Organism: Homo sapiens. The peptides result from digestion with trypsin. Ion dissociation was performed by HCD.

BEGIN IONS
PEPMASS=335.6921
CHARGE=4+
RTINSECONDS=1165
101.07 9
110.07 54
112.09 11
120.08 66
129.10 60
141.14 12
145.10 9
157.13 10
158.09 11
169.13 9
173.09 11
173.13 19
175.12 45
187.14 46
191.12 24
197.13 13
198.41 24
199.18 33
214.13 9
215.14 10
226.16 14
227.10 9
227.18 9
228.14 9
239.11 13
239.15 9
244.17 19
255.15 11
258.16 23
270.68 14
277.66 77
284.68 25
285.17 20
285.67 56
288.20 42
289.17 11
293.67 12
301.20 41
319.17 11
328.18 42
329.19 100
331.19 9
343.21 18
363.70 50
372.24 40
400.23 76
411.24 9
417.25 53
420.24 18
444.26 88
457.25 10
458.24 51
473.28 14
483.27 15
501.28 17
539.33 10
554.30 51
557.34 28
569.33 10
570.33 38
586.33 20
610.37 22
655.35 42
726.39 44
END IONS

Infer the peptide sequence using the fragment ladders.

Converting the precursor at m/z 335.6921 (4+) to neutral mass gives 1338.739 Da.

y ladder (C-terminus first), start = water + proton (19.018):
y1 175.12: +156.10 = R
y2 288.20: +113.08 = L/I
y3 417.25: +129.05 = E
y4 554.30: +137.05 = H
y5 655.35: +101.05 = T
y6 726.39: +71.04 = A
The whole peptide (MH+) lies 613.36 above the last y ion, matching a gap (residues unknown)

b ladder, read from the N-terminal end, beginning with a proton (1.007):
b2 258.16: +257.15 = possibly E + K, or R + T
b3 329.19: +71.03 = A
b4 400.23: +71.04 = A
b5 501.28: +101.05 = T

From b 501.28, y 726.39 and the neutral mass: 113.08 = L/I

Sequence with mass gaps: [gap 257.15]AATLATHELR. L = Leu or Ile.

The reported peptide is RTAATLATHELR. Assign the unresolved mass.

257.15 Da is RT, whose residues add up to 257.149.
The whole peptide comes to 1338.737 Da, against 1338.739 measured.

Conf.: 0.99
Assignments:
y(1)	175.12
y(2)	288.20
y(3)	417.25
y(4)	554.30
y(4)^2+	277.66
y(5)	655.35
y(5)^2+	328.18
y(6)	726.39
y(6)^2+	363.70
y(7)^2+	420.24
b(2)	258.16
b(3)	329.19
b(4)	400.23
b(5)	501.28
y(1)-NH3	158.09
y(5)-H2O^2+	319.17
y(7)-H2O^2+	411.24
b(5)-H2O	483.27
a(3)	301.20
a(4)	372.24
a(5)	473.28
prec-H2O^4+	331.19
internal TA-CO	145.10
internal TA	173.09
internal TL-CO	187.14
internal TL-H2O	197.13
internal TL	215.14
internal TH	239.11
immonium H	110.07
immonium R-NH3	112.09